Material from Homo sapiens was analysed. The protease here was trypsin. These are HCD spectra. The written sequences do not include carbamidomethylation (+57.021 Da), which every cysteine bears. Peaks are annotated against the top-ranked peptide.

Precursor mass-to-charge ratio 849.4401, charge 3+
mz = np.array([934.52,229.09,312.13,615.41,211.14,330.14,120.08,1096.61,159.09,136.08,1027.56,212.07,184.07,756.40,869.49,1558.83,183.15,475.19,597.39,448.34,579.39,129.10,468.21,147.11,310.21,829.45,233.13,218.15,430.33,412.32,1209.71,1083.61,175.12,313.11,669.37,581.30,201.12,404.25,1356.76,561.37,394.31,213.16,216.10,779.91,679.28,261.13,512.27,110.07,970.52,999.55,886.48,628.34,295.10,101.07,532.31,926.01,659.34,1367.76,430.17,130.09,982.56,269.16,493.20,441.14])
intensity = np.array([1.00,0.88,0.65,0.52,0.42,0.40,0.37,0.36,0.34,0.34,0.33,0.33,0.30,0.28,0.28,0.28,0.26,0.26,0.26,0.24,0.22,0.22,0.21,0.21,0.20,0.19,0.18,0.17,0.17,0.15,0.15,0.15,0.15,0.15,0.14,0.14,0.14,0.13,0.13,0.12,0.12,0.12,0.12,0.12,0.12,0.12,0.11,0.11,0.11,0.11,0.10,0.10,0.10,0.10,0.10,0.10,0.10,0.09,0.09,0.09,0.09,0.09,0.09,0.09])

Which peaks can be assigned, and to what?
101.07 (immonium Q), 110.07 (immonium H), 120.08 (immonium F), 129.10 (y1-H2O), 130.09 (y1-NH3), 136.08 (immonium Y), 147.11 (y1), 159.09 (immonium W), 183.15 (int PL-CO), 201.12 (y2-NH3), 211.14 (int PL), 212.07 (b2-NH3), 213.16 (int LV), 216.10 (int NT), 218.15 (y2), 229.09 (b2), 310.21 (int PLV), 312.13 (b3-H2O), 313.11 (b3-NH3), 330.14 (b3), 404.25 (y4), 475.19 (b4-H2O), 493.20 (b4), 512.27 (int PLVSD), 532.31 (y5), 659.34 (int PLVSDF), 669.37 (y6), 679.28 (b5), 756.40 (y7), 779.91 (y14²⁺), 829.45 (y15²⁺), 869.49 (y8), 926.01 (y17-NH3²⁺), 934.52 (y17²⁺), 982.56 (y9), 1027.56 (y18²⁺), 1096.61 (y10), 1209.71 (y11), 1356.76 (y12), 1558.83 (y14)

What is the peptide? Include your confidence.
1) NNTYWPLVSDFINILSHQSVAK: secure, 99%

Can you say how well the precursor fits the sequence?
The deviation from the calculated m/z of 849.4395 is +0.8 ppm.

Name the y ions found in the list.
y1, y2, y4, y5, y6, y7, y8, y9, y10, y11, y12, y14, y15, y17 and y18.

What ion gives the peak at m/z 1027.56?
mz=1027.56; ion=y18²⁺; description=the last 18 residues (WPLVSDFINILSHQSVAK), charge 2+